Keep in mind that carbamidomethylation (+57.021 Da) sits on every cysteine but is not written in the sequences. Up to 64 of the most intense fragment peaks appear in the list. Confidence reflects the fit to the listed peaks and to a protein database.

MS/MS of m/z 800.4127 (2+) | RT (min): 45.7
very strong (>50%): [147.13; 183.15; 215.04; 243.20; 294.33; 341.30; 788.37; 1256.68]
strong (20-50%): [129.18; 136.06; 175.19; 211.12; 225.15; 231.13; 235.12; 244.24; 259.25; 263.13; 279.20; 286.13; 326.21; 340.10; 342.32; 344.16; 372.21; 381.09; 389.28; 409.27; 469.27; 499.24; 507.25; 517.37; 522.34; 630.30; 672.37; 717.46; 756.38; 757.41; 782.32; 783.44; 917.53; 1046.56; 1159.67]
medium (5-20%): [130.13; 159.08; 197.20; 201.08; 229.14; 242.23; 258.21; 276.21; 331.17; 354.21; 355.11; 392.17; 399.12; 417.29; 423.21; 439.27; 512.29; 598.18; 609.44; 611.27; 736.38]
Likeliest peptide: ELTPLEEASLQNQK
Confidence: 0.99
Also possible: none in contention
PTMs: none | Formula: C68H114N18O26 | Explained intensity: 33% | Bond coverage: 11 of 13 | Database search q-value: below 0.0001 | Measured neutral mass: 1598.811 Da
Peak annotations:
129.18,y1-18
147.13,y1
225.15,b2-18
243.20,b2
258.21,y2-17
326.21,b3-18
344.16,b3
372.21,y3-17
389.28,y3
423.21,b4-18
499.24,y4-18
517.37,y4
630.30,y5
717.46,y6
788.37,y7
917.53,y8
1046.56,y9
1159.67,y10
1256.68,y11

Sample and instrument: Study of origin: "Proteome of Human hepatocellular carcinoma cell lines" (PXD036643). The biological source of the sample is Homo sapiens. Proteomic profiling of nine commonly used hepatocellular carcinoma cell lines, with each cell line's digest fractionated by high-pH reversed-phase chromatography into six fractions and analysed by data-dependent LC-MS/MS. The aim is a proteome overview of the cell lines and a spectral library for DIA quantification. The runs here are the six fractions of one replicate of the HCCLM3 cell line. Sample conditions: run type: fraction series; strain: HCCLM3; material: cultured cells; health: hepatocellular carcinoma; medium: DMEM with 10% fetal bovine serum; extract: whole-cell lysate tryptic peptides, high-pH reversed-phase fractionated; fraction: 2. Enzyme used for proteolysis: trypsin. Note that the data were acquired on Q Exactive HF with HCD fragmentation. Low-resolution MS/MS; allow 0.5 m/z on fragment masses.